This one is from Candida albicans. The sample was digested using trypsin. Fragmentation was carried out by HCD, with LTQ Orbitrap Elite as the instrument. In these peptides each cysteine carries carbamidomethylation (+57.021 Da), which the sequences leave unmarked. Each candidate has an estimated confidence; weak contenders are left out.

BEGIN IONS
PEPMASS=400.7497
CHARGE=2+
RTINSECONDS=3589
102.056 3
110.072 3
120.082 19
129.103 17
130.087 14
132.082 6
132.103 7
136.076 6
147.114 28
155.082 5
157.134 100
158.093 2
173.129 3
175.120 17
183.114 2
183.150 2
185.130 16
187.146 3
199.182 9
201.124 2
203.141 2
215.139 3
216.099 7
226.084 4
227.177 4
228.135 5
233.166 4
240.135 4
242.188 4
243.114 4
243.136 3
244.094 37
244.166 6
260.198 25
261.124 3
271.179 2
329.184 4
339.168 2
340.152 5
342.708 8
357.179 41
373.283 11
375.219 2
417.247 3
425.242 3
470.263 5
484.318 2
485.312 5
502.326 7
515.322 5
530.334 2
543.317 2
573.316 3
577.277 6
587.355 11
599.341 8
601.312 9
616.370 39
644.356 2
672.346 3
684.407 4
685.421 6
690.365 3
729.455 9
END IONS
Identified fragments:
* 157.13 = a2
* 357.18 = int(LNE)
* 616.37 = y5
* 244.09 = int(NE)
* 147.11 = y1
* 260.20 = y2
* 129.10 = y1-H2O
* 185.13 = b2
* 130.09 = y1-NH3
* 373.28 = y3
* 199.18 = int(LL-CO)
* 729.46 = y6
* 599.34 = y5-NH3
* 216.10 = int(NE-CO)
* 502.33 = y4
* 470.26 = int(LNEL)
* 228.14 = int(LN)
* 227.18 = int(LL)
* 226.08 = int(NE-H2O)
* 242.19 = y2-H2O
* 102.06 = Imm-E
* 215.14 = int(EL-CO)
* 243.14 = int(EL)
* 271.18 = a3
* 484.32 = y4-H2O
* 339.17 = int(LNE-H2O)
Candidates, best first: {"ALNELLK": "very high, 99%"}
Modified residues: none
Chemical formula: C36H65N9O11
Calculated mass: 799.4804 Da
Intensity explained: 68%
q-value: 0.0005
Taxon: Candida albicans